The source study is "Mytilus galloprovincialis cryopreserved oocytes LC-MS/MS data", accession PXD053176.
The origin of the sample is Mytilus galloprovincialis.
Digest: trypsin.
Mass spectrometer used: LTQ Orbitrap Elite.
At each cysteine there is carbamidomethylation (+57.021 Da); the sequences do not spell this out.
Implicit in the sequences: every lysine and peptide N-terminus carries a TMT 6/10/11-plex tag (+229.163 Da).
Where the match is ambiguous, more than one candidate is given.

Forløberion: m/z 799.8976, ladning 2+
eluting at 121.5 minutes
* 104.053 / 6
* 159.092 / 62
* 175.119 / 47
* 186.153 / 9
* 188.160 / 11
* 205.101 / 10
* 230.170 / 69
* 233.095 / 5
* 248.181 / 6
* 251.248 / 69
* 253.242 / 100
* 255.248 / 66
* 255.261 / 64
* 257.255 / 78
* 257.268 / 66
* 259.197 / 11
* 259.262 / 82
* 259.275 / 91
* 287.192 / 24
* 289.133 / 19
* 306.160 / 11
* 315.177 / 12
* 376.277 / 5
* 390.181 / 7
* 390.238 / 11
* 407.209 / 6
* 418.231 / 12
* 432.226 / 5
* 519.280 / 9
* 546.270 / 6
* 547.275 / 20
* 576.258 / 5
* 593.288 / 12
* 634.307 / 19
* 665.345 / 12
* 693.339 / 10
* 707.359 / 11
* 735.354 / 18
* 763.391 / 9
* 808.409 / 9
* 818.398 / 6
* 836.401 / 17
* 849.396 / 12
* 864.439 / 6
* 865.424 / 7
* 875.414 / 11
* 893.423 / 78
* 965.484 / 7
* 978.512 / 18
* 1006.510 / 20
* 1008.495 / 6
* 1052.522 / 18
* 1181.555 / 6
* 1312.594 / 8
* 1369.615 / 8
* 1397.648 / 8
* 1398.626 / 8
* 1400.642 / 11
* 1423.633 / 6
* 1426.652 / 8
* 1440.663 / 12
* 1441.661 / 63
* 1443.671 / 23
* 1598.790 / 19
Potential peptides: {"GMESTTGIWTMR": "99%"}
Modifications: only the fixed ones | Chemical formula: C65[13C]4H112N17[15N]O21S2 | Calculated mass: 1597.7795 Da | Matched intensity: 42% | Backbone bonds with an ion: 11 of 11 | Source protein: Epidermal growth factor receptor kinase substrate 8 (MGAL_10B049922, A0A8B6GM96) | Protein's organism: Mytilus galloprovincialis | Measured neutral mass: 1597.781 Da | Order taken from the database: none
Fragment ions: 104.053 -> imm M, 159.092 -> imm W, 175.119 -> y1, 230.170 -> tag ion, 259.197 -> a1, 287.192 -> b1, 289.133 -> y2-NH3, 306.160 -> y2, 390.181 -> y3-NH3, 390.238 -> a2, 407.209 -> y3, 418.231 -> b2, 519.280 -> a3, 547.275 -> b3, 576.258 -> y4-NH3, 593.288 -> y4, 634.307 -> b4, 707.359 -> a5, 735.354 -> b5, 763.391 -> y6, 808.409 -> a6, 818.398 -> b6-H2O, 836.401 -> b6, 864.439 -> y7, 865.424 -> a7, 875.414 -> b7-H2O, 893.423 -> b7, 965.484 -> y8, 978.512 -> a8, 1006.510 -> b8, 1052.522 -> y9, 1181.555 -> y10, 1312.594 -> y11, 1598.790 -> parent